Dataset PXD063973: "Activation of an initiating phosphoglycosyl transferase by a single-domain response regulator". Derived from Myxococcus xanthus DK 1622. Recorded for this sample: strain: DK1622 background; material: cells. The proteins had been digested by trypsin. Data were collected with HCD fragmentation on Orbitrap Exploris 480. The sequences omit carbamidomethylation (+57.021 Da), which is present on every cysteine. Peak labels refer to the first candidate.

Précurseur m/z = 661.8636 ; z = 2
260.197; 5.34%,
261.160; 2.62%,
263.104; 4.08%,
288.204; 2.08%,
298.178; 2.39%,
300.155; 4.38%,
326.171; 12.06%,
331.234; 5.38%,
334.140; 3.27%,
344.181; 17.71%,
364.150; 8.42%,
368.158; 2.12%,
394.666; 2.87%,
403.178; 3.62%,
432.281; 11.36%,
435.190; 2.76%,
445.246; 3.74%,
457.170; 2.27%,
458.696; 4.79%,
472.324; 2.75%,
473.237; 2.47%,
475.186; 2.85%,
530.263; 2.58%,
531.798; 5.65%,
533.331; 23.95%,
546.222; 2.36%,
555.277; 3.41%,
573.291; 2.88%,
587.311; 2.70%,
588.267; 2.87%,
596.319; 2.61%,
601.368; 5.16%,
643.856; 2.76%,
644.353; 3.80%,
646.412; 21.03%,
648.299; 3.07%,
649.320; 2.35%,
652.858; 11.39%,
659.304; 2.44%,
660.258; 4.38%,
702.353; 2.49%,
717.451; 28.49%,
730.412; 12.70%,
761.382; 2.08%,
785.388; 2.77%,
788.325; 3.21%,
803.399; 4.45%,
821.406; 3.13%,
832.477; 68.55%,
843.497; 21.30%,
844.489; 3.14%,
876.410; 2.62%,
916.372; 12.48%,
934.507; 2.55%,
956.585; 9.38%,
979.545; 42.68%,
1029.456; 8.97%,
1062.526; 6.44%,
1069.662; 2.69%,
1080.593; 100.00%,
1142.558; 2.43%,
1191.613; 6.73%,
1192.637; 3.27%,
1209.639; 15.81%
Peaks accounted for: 260.197 y2 +LK, 331.234 y3 +A, 432.281 y4 +T, 533.331 y5 +T, 646.412 y6 +L, 717.451 y7 +A, 832.477 y8 +D, 979.545 y9 +F, 1080.593 y10 +T, 1209.639 y11 +E, 344.181 b3 +LET, 531.798 y10-H2O^2, 596.319 y11-H2O^2, 326.171 b3-H2O, 473.237 b4-H2O, 588.267 b5-H2O, 659.304 b6-H2O, 652.858 precursor-H2O^2, 263.104 int(FD), 300.155 int(DAL), 334.140 int(FDA), 364.150 int(TFD), 435.190 int(TFDA)
Sequence: LETFDALTTALK [99%]
Mods: none; Chemical formula: C60H99N13O20; Backbone bonds with an ion: 10 of 11; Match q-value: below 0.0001
Probably mixed in: THEYEQQLIIEEAILR/3 at m/z 662.35, with 288.204 y2, 368.158 b3, 472.324 y4, 601.368 y5, 660.258 b5, 730.412 y6, 788.325 b6, 843.497 y7, 1069.662 y9